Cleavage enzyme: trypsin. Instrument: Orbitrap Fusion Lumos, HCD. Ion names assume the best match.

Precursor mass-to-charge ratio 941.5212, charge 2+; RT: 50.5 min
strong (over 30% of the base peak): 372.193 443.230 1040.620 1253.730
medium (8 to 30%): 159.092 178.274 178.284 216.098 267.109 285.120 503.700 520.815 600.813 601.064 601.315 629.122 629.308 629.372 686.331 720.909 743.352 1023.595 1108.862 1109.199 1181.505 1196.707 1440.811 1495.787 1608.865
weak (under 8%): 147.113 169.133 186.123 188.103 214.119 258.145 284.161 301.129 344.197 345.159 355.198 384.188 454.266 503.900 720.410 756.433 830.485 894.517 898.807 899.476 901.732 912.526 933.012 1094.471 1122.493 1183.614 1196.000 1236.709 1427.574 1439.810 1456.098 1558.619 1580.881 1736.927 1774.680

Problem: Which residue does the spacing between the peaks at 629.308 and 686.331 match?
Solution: The spacing comes out at 57.023. That corresponds to glycine (G), residue mass 57.021.

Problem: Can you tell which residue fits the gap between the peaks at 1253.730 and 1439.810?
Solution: The gap amounts to 186.080; the matching residue is tryptophan (W) at residue mass 186.079.

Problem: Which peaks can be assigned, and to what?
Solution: 147.113 (y1 +K); 830.485 (y7); 1040.620 (y9 +PL); 520.815 (y9^2+); 1196.707 (y11 +GV); 1253.730 (y12 +G); 1439.810 (y13 +W); 720.410 (y13^2+); 372.193 (b3 +[Gln->pyro-Glu]-QFL); 443.230 (b4 +A); 629.308 (b5 +W); 686.331 (b6 +G); 743.352 (b7 +G); 258.145 (y2-NH3); 756.433 (y6-NH3); 1023.595 (y9-NH3); 1236.709 (y12-NH3); 344.197 (a3); 601.315 (a5); 933.012 (prec-NH3^2+); 214.119 (internal GGV); 301.129 (internal WGG); 159.092 (immonium W); 720.909 (y13^2+ isotope)

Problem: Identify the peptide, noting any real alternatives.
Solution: [Gln->pyro-Glu]-QFLAWGGVPLGRTQLQK (prob. 99%)
Probable co-eluting peptide: NTSVPVSAVFMDKPEEFISEMDMSC[Carbamidomethyl]EVNEC[Carbamidomethyl]RK [z=4] - 216.098 (b2); 1094.471 (y8); 1181.505 (y9); 1427.574 (y11); 1558.619 (y12); 1774.680 (y14)